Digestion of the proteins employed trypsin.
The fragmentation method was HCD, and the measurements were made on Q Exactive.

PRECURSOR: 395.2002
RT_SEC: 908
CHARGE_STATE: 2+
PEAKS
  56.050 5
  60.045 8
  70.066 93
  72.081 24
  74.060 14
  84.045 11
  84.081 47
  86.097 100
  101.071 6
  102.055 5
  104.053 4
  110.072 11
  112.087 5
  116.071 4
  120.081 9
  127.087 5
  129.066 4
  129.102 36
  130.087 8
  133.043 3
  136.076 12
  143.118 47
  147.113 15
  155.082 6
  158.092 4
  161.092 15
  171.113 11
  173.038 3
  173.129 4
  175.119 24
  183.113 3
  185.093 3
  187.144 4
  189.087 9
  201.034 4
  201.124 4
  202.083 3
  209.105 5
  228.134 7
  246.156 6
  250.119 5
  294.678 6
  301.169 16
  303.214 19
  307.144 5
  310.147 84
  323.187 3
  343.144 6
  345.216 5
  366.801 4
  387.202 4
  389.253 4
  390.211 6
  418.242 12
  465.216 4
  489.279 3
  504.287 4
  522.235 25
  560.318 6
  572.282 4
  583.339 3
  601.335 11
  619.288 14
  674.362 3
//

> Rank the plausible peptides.
GLPGGTC[Carbamidomethyl]K (almost certain)

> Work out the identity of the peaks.
70.07 imm(P); 74.06 imm(T); 84.08 imm(K-NH3); 86.10 imm(L/I); 127.09 PG-CO internal; 129.10 y1-H2O; 130.09 y1-NH3; 133.04 imm(C(cam)); 143.12 a2; 147.11 y1; 155.08 PG internal; 171.11 b2; 307.14 y2; 310.15 y6^2; 465.22 y4; 522.24 y5; 619.29 y6

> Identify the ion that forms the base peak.
Identity of m/z 86.097: imm(L/I) - the immonium ion of leucine or isoleucine.

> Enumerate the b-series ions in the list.
b2.